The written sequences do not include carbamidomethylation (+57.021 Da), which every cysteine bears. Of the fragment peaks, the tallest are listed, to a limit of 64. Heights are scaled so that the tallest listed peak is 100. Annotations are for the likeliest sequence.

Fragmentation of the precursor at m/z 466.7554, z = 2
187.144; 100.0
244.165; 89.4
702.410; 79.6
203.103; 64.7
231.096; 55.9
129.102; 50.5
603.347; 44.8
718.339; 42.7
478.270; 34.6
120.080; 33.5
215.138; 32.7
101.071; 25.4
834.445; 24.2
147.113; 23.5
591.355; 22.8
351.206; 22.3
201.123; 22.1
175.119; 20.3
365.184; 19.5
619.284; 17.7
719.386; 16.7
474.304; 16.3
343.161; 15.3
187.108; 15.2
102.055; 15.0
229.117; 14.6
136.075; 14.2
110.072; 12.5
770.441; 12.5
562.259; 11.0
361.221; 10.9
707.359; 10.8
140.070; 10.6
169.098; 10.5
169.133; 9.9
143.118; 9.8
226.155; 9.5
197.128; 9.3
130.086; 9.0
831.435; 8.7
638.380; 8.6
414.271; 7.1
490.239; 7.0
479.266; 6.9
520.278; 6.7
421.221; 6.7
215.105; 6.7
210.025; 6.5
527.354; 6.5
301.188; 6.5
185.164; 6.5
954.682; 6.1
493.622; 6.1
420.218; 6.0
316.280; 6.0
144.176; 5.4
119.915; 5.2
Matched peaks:
102.055  immonium E
175.119  y1
203.103  a2
231.096  b2
361.221  y3
474.304  y4
603.347  y5
702.410  y6
Match: TEVELSVR
Certainty: confident, 99%
Runners-up: nothing close
Modifications: none | Molecular formula: C39H69N11O15 | Calculated monoisotopic mass: 931.4975 Da | Backbone bonds with an ion: 5 of 7 | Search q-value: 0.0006 | From protein: Aldehyde dehydrogenase family 16 member A1 (Aldh16a1, G3I000) | Residues the ladder does not order: T1-E2, S6-V7

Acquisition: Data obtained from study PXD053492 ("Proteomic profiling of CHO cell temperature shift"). Origin (species): Cricetulus griseus. Sample details: strain: CHO-K1 (monoclonal antibody producing); material: cells; medium: SFM-II; treatment: temperature shift to 31 °C. Digest: trypsin. Fragmentation by HCD; spectra measured on Orbitrap Eclipse.